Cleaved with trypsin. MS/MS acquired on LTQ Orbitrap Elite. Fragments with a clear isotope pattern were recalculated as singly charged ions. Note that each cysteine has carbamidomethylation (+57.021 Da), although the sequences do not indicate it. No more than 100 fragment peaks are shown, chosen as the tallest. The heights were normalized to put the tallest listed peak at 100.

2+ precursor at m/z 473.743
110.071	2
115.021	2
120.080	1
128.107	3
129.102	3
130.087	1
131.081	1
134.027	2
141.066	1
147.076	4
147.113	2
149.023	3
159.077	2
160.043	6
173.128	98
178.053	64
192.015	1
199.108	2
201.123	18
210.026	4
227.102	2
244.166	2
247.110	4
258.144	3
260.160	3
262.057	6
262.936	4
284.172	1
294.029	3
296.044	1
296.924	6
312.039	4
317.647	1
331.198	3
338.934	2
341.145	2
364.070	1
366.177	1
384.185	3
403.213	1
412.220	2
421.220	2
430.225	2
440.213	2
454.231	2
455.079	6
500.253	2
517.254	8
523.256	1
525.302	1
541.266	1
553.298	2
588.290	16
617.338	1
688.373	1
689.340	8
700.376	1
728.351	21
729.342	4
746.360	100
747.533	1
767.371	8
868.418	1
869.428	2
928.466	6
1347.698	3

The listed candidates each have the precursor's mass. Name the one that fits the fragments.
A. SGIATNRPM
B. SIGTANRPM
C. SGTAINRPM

SIGTANRPM, option B.

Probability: 0.99
Identified fragments:
m/z 131.081: GT-28 internal
m/z 141.066: GT-18 internal
m/z 159.077: GT internal
m/z 173.128: a2
m/z 201.123: b2
m/z 247.110: y2
m/z 258.144: b3
m/z 403.213: y3
m/z 412.220: b5-18
m/z 421.220: y8-18(2+)
m/z 430.225: b5
m/z 517.254: y4
m/z 588.290: y5
m/z 689.340: y6
m/z 700.376: b7
m/z 728.351: y7-18
m/z 729.342: y7-17
m/z 746.360: y7